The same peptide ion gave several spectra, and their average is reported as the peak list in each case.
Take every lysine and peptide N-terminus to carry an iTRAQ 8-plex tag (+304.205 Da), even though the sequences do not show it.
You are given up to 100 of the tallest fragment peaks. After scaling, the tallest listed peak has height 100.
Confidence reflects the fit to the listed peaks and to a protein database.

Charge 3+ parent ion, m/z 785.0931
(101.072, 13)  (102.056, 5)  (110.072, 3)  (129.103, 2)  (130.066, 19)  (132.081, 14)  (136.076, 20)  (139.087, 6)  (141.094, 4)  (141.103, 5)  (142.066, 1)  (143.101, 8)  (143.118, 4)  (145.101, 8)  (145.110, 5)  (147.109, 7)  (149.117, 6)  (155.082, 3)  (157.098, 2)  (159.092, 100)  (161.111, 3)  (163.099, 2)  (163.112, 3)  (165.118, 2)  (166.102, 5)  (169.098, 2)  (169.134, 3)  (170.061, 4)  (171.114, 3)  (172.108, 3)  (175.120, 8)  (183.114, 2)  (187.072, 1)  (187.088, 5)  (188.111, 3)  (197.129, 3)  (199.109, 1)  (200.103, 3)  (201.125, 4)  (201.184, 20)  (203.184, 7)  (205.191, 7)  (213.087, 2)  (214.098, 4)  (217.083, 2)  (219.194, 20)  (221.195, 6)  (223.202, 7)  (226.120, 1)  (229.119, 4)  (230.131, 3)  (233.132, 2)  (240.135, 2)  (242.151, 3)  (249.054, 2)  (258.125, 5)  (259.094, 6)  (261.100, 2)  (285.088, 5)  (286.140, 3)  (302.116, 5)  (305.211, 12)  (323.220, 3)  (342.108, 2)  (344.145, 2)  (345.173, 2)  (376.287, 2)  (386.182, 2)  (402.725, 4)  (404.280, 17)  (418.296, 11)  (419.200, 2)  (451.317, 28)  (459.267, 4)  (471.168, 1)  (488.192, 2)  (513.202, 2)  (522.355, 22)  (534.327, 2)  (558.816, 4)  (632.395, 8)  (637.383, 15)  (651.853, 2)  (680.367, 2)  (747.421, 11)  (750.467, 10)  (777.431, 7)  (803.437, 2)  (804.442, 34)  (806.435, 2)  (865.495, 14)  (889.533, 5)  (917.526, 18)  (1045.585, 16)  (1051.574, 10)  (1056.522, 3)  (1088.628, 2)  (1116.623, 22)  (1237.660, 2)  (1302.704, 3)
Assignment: VEVDGIQAWWDLDAK
Confidence in the match: 99%
Not ruled out: none close
Chemical formula: C94[13C]14H165N25[15N]2O31
Matched intensity: 57%
Bonds covered: 13 of 14
Peaks accounted for: 451.317 (y1) | 522.355 (y2) | 637.383 (y3) | 750.467 (y4) | 865.495 (y5) | 1051.574 (y6) | 1237.660 (y7) | 404.280 (b1) | 632.395 (b3) | 747.421 (b4) | 804.442 (b5) | 917.526 (b6) | 1045.585 (b7) | 1116.623 (b8) | 1302.704 (b9) | 376.287 (a1) | 889.533 (a6) | 1088.628 (a8) | 143.118 (int. GI-CO) | 171.114 (int. GI) | 172.108 (int. QA-CO) | 187.072 (int. DA) | 200.103 (int. QA) | 201.125 (int. EV-CO) | 229.119 (int. EV) | 230.131 (int. AW-CO) | 242.151 (int. IQ) | 258.125 (int. AW) | 286.140 (int. DGI) | 302.116 (int. WD) | 344.145 (int. EVD) | 386.182 (int. QAW) | 488.192 (int. WWD) | 101.072 (Q immonium) | 102.056 (E immonium) | 159.092 (W immonium) | 305.211 (intact tag)

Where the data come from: The sample analysed here came from Escherichia coli. How were the ions fragmented? By HCD.